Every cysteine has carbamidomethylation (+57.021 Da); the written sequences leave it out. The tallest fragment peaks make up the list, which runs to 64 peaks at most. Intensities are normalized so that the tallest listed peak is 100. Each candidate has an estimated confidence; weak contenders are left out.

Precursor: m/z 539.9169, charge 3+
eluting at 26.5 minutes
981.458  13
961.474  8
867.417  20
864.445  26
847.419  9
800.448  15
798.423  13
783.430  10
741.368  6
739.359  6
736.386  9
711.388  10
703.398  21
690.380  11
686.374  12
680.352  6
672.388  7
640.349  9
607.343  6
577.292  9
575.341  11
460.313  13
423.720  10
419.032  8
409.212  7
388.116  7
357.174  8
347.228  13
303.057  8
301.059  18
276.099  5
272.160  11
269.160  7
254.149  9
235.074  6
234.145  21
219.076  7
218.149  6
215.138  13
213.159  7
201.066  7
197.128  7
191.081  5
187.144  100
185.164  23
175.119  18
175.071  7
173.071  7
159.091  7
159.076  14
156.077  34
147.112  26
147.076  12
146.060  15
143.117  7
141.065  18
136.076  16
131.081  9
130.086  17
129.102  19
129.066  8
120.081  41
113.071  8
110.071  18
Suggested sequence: SSFTAM(diox)YSAVTQHR (weak, 40%) or other (weak, 60%)
Assignments: 175.119 y1 | 640.349 y5 | 711.388 y6 | 798.423 y7 | 961.474 y8 | 175.071 b2 | 147.076 a2 | 110.071 imm H | 120.081 imm F | 136.076 imm Y

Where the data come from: Digestion was done with trypsin. Note that the data were acquired on Q Exactive with HCD fragmentation.